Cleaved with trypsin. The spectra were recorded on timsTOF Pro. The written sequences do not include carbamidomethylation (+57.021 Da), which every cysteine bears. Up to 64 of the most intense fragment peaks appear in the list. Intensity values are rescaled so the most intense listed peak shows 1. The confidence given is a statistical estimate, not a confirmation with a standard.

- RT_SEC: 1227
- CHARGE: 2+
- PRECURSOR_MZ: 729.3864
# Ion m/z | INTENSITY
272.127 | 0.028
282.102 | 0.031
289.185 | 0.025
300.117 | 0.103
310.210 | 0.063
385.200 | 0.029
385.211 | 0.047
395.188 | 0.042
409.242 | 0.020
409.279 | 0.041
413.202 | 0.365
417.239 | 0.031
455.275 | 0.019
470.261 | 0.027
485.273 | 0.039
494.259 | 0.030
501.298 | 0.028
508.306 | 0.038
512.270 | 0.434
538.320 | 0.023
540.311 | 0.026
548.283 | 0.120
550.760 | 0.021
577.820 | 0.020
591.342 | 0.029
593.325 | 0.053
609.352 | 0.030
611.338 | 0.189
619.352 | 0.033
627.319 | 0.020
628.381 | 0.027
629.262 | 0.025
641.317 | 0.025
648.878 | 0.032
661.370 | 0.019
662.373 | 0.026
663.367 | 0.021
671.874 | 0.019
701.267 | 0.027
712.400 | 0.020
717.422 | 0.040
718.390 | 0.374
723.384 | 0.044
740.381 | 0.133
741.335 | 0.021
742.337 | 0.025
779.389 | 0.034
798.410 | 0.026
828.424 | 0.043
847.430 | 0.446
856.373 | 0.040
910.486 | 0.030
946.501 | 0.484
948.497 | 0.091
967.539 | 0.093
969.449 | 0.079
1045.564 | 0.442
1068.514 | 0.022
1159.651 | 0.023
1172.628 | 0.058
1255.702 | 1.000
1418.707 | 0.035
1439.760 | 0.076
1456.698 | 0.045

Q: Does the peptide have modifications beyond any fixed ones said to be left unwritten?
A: Modifications to report: none.

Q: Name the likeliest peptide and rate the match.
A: DSPIVVEGIMQAAK
Conf.: confident

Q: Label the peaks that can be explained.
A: a3+ 272.127, y3+ 289.185, b3+ 300.117, internal PIV 310.210, b4-H2O+ 395.188, internal PIVV 409.279, b4+ 413.202, y4+ 417.239, b5-H2O+ 494.259, b5+ 512.270, internal PIVVE 538.320, y5+ 548.283, b6-H2O+ 593.325, b6+ 611.338, y12-H2O++ 619.352, y6+ 661.370, y13-NH3++ 663.367, y13++ 671.874, y7+ 718.390, b7+ 740.381, b8-H2O+ 779.389, y8+ 847.430, b9+ 910.486, y9+ 946.501, y10+ 1045.564, y12+ 1255.702

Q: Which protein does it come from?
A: Efflux transporter, RND family, MFP subunit (Amuc_2041, B2UP80), residues 358 to 371.